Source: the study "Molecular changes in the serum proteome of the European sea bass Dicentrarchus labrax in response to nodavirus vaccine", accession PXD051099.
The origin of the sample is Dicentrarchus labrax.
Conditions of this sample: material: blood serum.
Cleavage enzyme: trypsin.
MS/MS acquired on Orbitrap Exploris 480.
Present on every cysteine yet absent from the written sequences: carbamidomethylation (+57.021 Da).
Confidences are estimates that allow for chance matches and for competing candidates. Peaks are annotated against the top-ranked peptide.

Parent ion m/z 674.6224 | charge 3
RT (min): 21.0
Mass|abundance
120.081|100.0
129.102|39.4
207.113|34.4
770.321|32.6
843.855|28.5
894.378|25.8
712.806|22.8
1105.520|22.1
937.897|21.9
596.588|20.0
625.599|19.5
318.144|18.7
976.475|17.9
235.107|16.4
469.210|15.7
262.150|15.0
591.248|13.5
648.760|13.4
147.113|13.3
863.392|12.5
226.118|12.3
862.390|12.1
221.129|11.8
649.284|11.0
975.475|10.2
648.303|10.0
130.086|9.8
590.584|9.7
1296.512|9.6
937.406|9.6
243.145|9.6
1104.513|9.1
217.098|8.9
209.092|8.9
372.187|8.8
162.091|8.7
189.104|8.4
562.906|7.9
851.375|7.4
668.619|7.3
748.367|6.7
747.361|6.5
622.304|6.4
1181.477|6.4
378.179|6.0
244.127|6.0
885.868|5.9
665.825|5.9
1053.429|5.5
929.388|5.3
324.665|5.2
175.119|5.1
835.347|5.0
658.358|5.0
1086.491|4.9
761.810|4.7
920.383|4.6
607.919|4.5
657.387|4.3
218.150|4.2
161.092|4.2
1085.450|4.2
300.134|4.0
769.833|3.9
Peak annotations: y1 (147.113) | y2 (218.150) | y3 (378.179) | y5++ (324.665) | y8 (937.406) | y8++ (469.210) | y10 (1181.477) | y10++ (591.248) | y11 (1296.512) | y11++ (648.760) | y12++ (712.806) | y13++ (770.321) | y14++ (843.855) | y14+++ (562.906) | y15++ (894.378) | y15+++ (596.588) | y16++ (937.897) | y16+++ (625.599) | b2 (235.107) | b9 (1085.450) | y1-H2O (129.102) | y1-NH3 (130.086) | y8-NH3 (920.383) | y13-NH3++ (761.810) | y14-NH3++ (835.347) | y15-NH3++ (885.868) | b2-H2O (217.098) | b3-H2O (318.144) | a2 (207.113) | precursor-H2O+++ (668.619) | int. DK (244.127) | Imm-F (120.081)
Proposed sequence: FSTFDKDQ(deam)DSSDRNCAK
P(correct): 0.55
Alternatives: FSTFDKDQDSSDRN(deam)CAK - 0.15; other - 0.30
Observed mass: 2020.845 Da